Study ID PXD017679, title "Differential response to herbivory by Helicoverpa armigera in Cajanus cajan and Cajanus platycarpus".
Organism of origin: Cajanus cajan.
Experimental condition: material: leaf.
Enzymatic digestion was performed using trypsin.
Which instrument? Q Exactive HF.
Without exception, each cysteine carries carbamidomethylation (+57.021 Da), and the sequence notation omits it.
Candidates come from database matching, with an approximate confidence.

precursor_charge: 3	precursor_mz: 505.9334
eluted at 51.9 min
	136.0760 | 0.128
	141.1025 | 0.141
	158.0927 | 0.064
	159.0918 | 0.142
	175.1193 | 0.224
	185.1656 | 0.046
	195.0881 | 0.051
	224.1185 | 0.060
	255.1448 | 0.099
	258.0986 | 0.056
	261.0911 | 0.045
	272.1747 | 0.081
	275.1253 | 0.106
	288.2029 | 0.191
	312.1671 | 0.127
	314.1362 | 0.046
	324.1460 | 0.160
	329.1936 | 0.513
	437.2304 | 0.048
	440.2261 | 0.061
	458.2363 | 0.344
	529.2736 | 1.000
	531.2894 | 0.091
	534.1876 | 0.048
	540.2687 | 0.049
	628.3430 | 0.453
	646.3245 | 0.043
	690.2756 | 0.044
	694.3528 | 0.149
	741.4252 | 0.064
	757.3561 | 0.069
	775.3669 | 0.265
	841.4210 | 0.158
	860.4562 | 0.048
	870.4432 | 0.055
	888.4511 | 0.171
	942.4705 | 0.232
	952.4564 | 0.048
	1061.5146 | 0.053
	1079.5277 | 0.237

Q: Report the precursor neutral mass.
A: (m/z − 1.00728) × 3 = 1514.778 Da.

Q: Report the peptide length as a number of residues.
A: 14 residues long.

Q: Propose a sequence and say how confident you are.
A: LKMEGSEIVAEGPR (0.99)

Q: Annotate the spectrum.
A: 158.0927 y1-NH3, 175.1193 y1, 255.1448 y2-NH3, 261.0911 internal ME, 272.1747 y2, 312.1671 y3-NH3, 329.1936 y3, 440.2261 y4-H2O, 458.2363 y4, 529.2736 y5, 628.3430 y6, 646.3245 b6, 741.4252 y7, 757.3561 b7-H2O, 775.3669 b7, 860.4562 a8, 870.4432 b8-H2O, 888.4511 b8

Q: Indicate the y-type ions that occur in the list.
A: y1, y2, y3, y4, y5, y6 and y7.

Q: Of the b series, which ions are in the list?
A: b6, b7 and b8.